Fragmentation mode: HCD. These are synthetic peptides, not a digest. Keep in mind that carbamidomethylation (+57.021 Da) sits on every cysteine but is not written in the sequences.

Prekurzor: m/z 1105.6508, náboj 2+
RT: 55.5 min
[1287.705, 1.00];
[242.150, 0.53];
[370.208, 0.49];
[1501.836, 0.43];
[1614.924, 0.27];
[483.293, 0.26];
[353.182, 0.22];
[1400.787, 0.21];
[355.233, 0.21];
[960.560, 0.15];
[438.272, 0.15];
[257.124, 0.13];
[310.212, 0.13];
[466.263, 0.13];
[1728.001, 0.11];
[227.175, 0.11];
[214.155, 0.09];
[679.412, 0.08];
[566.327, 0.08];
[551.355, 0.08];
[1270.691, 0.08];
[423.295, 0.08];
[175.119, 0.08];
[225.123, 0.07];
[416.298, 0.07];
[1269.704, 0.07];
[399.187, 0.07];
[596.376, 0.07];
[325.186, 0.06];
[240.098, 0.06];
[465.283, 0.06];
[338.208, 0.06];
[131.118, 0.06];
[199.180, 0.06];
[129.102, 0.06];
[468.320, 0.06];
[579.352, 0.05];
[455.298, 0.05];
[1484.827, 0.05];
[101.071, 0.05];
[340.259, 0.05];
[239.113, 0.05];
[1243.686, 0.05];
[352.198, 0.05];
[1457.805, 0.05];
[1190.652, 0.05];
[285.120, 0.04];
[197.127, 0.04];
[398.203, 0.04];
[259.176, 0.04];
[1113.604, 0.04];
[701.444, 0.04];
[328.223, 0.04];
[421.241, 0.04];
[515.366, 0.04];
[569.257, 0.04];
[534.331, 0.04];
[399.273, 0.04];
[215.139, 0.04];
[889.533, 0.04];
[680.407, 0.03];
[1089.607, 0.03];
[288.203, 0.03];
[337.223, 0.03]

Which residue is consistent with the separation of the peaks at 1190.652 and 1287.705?
Measured gap 97.053 versus residue mass 97.053: a match to proline (P).

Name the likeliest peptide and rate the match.
LQQLLITLPTEASTWVKLR
Probability correct: 99%

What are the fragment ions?
imm Q 101.071; y1 175.119; internal IT-H2O 197.127; internal LL-CO 199.180; a2 214.155; internal IT 215.139; b2-NH3 225.123; internal LL 227.175; b2 242.150; internal QQ 257.124; y2 288.203; internal LIT-H2O 310.212; internal LIT 328.223; internal LLI 340.259; b3-H2O 352.198; b3-NH3 353.182; internal QLL 355.233; b3 370.208; internal PTEA 399.187; y3-NH3 399.273; y3 416.298; a4 455.298; b4-H2O 465.283; b4-NH3 466.263; internal QLLI 468.320; b4 483.293; y4 515.366; b5-NH3 579.352; b5 596.376; y5 701.444; y7 889.533; y8 960.560; y9 1089.607; y10 1190.652; y11-H2O 1269.704; y11 1287.705; y12 1400.787; y13 1501.836; y14 1614.924; y15 1728.001

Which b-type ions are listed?
b2, b3, b4 and b5.

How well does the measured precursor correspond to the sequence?
The expected m/z is 1105.6490, making the error +1.6 ppm.